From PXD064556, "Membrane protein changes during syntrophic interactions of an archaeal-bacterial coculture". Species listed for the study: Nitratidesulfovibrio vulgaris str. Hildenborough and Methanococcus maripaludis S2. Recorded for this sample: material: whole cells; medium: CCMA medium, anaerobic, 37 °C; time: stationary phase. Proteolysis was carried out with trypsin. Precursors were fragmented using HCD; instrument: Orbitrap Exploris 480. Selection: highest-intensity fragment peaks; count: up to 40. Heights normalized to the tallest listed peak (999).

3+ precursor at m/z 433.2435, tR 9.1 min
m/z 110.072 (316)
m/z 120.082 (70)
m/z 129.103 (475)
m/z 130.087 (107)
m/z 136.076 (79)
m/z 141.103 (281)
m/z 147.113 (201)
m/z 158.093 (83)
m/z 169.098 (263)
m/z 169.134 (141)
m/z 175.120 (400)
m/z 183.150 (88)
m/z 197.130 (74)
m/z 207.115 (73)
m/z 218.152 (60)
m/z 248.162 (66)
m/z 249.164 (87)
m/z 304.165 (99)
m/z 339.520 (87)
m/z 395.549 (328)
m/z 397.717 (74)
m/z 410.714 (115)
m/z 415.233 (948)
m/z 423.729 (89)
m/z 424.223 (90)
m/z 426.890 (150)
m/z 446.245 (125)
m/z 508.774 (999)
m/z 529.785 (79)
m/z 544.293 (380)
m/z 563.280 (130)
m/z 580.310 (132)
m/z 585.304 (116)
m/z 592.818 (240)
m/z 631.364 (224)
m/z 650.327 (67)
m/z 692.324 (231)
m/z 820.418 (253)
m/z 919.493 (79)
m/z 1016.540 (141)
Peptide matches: {"LPAPVKEGNSSAK": "99%"}
Modifications: none
Calculated mass: 1296.7038 Da
Precursor mass error: +3.8 ppm
Bond coverage: 9 of 12
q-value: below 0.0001
From protein: Heat shock protein Hsp20 (hsp20, Q6LZE5)
Species: Methanococcus maripaludis
Observed mass: 1296.709 Da
What each peak is: [(129.103, "y1-H2O+"), (130.087, "y1-NH3+"), (147.113, "y1+"), (183.150, "a2+"), (218.152, "y2+"), (339.520, "y10+++"), (395.549, "y12+++"), (410.714, "y8++"), (508.774, "y10++"), (544.293, "y11++"), (563.280, "y6+"), (592.818, "y12++"), (692.324, "y7+"), (820.418, "y8+"), (919.493, "y9+"), (1016.540, "y10+")]